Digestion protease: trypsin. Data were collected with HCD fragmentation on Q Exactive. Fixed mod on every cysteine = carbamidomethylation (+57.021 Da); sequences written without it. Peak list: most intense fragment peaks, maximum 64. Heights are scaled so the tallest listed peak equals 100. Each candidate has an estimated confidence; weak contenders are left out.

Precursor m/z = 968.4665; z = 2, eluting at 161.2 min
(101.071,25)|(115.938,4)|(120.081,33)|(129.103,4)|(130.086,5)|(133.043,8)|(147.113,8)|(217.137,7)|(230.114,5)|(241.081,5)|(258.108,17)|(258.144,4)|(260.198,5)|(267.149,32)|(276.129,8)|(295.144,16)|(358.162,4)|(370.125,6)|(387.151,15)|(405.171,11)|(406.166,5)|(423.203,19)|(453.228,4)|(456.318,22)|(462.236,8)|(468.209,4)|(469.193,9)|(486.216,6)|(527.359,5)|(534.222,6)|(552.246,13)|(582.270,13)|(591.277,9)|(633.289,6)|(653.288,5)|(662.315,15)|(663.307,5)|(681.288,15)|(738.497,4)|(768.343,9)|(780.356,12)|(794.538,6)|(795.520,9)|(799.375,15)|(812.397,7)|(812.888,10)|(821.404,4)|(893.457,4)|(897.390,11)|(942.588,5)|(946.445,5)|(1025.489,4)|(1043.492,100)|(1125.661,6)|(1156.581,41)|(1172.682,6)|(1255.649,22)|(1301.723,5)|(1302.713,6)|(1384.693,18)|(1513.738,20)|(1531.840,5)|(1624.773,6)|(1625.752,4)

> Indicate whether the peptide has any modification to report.
No modifications to list.

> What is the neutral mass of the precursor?
Taking the proton mass 1.00728 off the m/z and then multiplying by 2 gives 1934.918 Da.

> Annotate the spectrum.
Q immonium: 101.071
F immonium: 120.081
y(1)-H2O: 129.103
y(1)-NH3: 130.086
y(1): 147.113
int(QE-CO): 230.114
int(QE): 258.108
y(2)-H2O: 258.144
a(2): 267.149
b(2): 295.144
int(EEV): 358.162
int(QEE): 387.151
b(3): 423.203
int(PFHA): 453.228
y(3): 462.236
int(QEEV): 486.216
int(FQEE): 534.222
b(4): 552.246
int(PFHAE): 582.270
y(4): 591.277
y(5): 662.315
b(5): 681.288
int(PFHAEW): 768.343
b(6): 780.356
y(6): 799.375
y(13)-H2O^2+: 812.397
y(13)-NH3^2+: 812.888
y(13)^2+: 821.404
y(7): 946.445
y(8)-H2O: 1025.489
y(8): 1043.492
y(9): 1156.581
y(10): 1255.649
y(11): 1384.693
y(12): 1513.738
y(13)-NH3: 1624.773

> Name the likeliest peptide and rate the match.
FFQEEVLPFHAEWEK
Match probability: 99%

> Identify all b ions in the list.
b2, b3, b4, b5 and b6.

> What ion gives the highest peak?
The m/z 1043.492 peak is y(8), meaning the last 8 residues (PFHAEWEK), charge 1+.

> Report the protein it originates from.
Long-chain specific acyl-CoA dehydrogenase, mitochondrial (RCJMB04_19o8, Q5ZJ93, Gallus gallus), residues 68 to 82 (shared; other genes: 1).

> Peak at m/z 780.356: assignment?
It is b(6) at m/z 780.356: the first 6 residues (FFQEEV), charge 1+.